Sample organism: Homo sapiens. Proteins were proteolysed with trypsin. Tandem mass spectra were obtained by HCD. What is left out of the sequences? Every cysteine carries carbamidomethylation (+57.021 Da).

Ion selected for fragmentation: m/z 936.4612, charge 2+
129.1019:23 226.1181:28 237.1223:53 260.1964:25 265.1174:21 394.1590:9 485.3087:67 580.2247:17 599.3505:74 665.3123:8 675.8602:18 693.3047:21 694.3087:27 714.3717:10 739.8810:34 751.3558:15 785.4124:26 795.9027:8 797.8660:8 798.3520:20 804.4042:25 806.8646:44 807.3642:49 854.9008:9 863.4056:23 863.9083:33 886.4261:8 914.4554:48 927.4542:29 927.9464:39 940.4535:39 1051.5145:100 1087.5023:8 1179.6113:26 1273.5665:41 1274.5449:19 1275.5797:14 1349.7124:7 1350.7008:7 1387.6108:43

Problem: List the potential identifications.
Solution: {"TYEEGLKHEAN(deam)NPQLK": "high"}

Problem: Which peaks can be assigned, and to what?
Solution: 129.1019 = y1-H2O, 226.1181 = internal-PQ, 237.1223 = a2, 260.1964 = y2, 265.1174 = b2, 394.1590 = b3, 485.3087 = y4, 580.2247 = b5, 599.3505 = y5, 665.3123 = a6, 693.3047 = b6, 694.3087 = b12 2+, 714.3717 = y6, 739.8810 = y13 2+, 785.4124 = y7, 797.8660 = b14-H2O 2+, 798.3520 = b14-NH3 2+, 804.4042 = y14 2+, 806.8646 = b14 2+, 807.3642 = b14 2+ isotope, 863.4056 = b15 2+, 863.9083 = b15 2+ isotope, 914.4554 = y8, 927.4542 = precursor-H2O 2+, 927.9464 = precursor-NH3 2+, 940.4535 = b8-H2O, 1051.5145 = y9, 1087.5023 = b9, 1179.6113 = y10, 1273.5665 = b11, 1349.7124 = y12, 1387.6108 = b12

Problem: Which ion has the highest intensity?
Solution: m/z 1051.5145 = y9; the last 9 residues (HEANNPQLK), charge 1+.

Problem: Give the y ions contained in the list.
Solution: y2, y4, y5, y6, y7, y8, y9, y10, y12, y13 and y14.